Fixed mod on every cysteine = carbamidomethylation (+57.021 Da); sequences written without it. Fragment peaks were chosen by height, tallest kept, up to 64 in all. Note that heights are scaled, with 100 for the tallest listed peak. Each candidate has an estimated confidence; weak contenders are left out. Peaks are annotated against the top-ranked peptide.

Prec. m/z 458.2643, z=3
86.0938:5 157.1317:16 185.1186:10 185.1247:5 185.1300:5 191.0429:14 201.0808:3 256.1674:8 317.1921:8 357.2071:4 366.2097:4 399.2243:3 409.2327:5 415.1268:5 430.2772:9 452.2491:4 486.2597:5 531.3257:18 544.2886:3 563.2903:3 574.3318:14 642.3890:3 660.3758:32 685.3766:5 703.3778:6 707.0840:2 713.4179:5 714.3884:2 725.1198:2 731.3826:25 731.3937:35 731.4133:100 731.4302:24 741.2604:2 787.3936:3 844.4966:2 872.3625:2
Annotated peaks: 660.3758 (y5), 731.4133 (y6), 366.2097 (y6^2+), 844.4966 (y7), 714.3884 (y6-NH3), 357.2071 (y6-H2O^2+), 452.2491 (parent-H2O^3+)
Potential peptides: {"INEATLAESIRR": "strong, 90%"}
Modified residues: none | Chemical formula: C57H101N19O20 | Intensity explained: 37% | Protein: GTPase ArgK (argK, P27254) | Observed mass: 1371.771 Da | Order not shown by the fragments: I1-T5, E8-R12

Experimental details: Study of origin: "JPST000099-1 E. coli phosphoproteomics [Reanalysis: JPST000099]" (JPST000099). Derived from Escherichia coli. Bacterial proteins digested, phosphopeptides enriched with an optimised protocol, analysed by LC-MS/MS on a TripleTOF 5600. Experimental condition: extract: phosphopeptide enrichment. The protein sample was treated with trypsin for digestion. MS used: TripleTOF 5600.